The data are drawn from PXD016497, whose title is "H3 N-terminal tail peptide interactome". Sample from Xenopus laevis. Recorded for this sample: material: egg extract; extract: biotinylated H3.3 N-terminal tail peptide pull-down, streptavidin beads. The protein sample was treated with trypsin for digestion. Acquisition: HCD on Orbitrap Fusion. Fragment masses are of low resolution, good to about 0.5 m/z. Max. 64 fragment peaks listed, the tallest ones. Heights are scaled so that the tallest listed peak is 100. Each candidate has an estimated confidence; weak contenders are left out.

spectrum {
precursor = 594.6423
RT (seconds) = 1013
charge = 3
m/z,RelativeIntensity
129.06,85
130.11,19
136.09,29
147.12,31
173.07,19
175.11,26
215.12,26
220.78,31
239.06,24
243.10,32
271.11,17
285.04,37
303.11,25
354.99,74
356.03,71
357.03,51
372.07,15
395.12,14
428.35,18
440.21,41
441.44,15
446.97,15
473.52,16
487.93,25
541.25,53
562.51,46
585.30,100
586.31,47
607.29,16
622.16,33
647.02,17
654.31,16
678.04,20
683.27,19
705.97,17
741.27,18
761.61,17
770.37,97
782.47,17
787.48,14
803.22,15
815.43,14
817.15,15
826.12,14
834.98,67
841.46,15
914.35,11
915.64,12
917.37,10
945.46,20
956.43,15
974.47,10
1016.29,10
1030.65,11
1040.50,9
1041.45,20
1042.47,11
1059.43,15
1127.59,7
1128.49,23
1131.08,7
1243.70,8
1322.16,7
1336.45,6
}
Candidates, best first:
1) LEEERLAAESITHGAR 99%
PTMs: none | Chemical formula: C74H124N24O27 | Precursor error: -1.0 ppm | From protein: MGC132396 protein (tbcb.S, Q3KPK1) | Position in protein: 150-165 | Precursor neutral mass: 1780.905 Da | Residues whose order the peaks leave open: E4-A7, A8-E9, G14-A15
Peak identities:
* 770.37 = b6 or y14²⁺
* 834.98 = y15²⁺
* 541.25 = y5
* 440.21 = y4
* 243.10 = b2
* 220.78 = y4²⁺
* 215.12 = a2
* 175.11 = y1
* 303.11 = y3
* 1128.49 = b10
* 1041.45 = b9
* 741.27 = y7
* 705.97 = y13²⁺
* 271.11 = y5²⁺
* 654.31 = y6
* 841.46 = b7
* 372.07 = b3
* 826.12 = y15-H2O²⁺
* 1042.47 = b9 M+1